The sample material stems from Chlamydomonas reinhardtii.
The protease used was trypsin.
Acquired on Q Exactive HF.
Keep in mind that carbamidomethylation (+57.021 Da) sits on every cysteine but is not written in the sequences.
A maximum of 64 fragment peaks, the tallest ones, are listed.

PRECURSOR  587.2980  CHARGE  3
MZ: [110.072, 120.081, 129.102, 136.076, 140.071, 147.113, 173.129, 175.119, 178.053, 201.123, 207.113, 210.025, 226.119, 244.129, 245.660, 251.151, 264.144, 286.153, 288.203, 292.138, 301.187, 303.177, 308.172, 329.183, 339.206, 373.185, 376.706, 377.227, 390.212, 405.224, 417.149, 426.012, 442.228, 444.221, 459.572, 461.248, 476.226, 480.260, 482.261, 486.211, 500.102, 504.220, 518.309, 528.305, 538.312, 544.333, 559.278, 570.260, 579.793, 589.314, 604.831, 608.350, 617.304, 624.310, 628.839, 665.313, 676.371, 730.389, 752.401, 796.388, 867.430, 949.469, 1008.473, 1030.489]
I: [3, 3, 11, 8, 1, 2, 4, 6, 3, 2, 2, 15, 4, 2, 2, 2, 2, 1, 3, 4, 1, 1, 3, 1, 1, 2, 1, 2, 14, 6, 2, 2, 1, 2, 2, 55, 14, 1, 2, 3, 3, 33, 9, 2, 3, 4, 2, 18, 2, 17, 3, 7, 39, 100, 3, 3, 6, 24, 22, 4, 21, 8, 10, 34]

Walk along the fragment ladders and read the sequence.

At charge 3+, a precursor m/z of 587.2980 gives a neutral mass of 1758.872 Da.

y ions read from the C-terminal end; the starting point is water plus a proton (19.018):
y1 175.119: +156.101 = R
y2 303.177: +128.058 = Q
y3 390.212: +87.035 = S
y4 461.248: +71.036 = A
y5 624.310: +163.062 = Y
y6 752.401: +128.091 = K
y7 867.430: +115.029 = D
y8 1030.489: +163.059 = Y
Interval from the last y ion to the full peptide (MH+): 729.39 = unidentified residues

Stepping through the b ions from the N-terminus, beginning from a proton (1.007):
b(n) 504.220: +503.213 = unidentified residues
b(n) 617.304: +113.084 = L/I
b(n) 730.389: +113.085 = L/I
b(n) 1008.473: +278.084 = a gap that could be D + Y, or M + M(+15.99)

Reading, N- to C-terminus: <gap 503.213>LLYDKYASQR (unresolved stretches are given as masses). Leu and Ile weigh the same, so both are written L.

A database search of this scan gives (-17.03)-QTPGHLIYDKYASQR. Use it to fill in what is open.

503.213 = (-17.03)-QTPGH (calculated 503.213)
The whole peptide comes to 1758.869 Da, against 1758.872 measured.

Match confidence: 0.99
Marked peaks: {"imm(H)": 110.072, "imm(Y)": 136.076, "y1": 175.119, "int DK": 244.129, "int HL": 251.151, "y2-17": 286.153, "int PGH": 292.138, "y2": 303.177, "int GHL": 308.172, "y3-17": 373.185, "y6(2+)": 376.706, "y3": 390.212, "int PGHL": 405.224, "y4-17": 444.221, "y4": 461.248, "a5": 476.226, "b5-18": 486.211, "b5": 504.220, "int PGHLI": 518.309, "int YDKY": 570.260, "b6": 617.304, "y5": 624.310, "y10(2+)": 628.839, "b7": 730.389, "y6": 752.401, "y7": 867.430, "b9": 1008.473, "y8": 1030.489}